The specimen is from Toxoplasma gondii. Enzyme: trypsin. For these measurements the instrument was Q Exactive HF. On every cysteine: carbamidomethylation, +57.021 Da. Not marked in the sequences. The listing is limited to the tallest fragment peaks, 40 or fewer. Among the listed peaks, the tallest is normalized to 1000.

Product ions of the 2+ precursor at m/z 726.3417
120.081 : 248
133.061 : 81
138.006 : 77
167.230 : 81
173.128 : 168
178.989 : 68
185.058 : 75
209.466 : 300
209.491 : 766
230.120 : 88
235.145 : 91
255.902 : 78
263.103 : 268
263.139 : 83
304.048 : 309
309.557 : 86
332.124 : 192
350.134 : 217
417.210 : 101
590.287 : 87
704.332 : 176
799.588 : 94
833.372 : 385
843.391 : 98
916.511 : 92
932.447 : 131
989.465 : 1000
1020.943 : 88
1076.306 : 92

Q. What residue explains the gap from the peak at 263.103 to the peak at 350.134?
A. Delta = 87.031; match: serine (S) (residue mass 87.032).

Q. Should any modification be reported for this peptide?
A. No reportable modification.

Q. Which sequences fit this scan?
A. FDSIGVENTEANR
Probability: 99%

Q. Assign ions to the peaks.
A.
y5 590.287
y6 704.332
y7 833.372
y8 932.447
y9 989.465
b2 263.103
b3 350.134
b3-18 332.124
F immonium 120.081

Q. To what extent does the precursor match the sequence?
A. By calculation the m/z is 726.3417, which means an error of 0.0 ppm.

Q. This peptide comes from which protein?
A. Fructose-bisphosphate aldolase 1 (ald-1, Q8I8I2), residues 44 to 56; number of other genes with the same peptide: 1.

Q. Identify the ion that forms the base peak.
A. m/z 989.465 is labelled y9, which refers to the last 9 residues (GVENTEANR), charge 1+.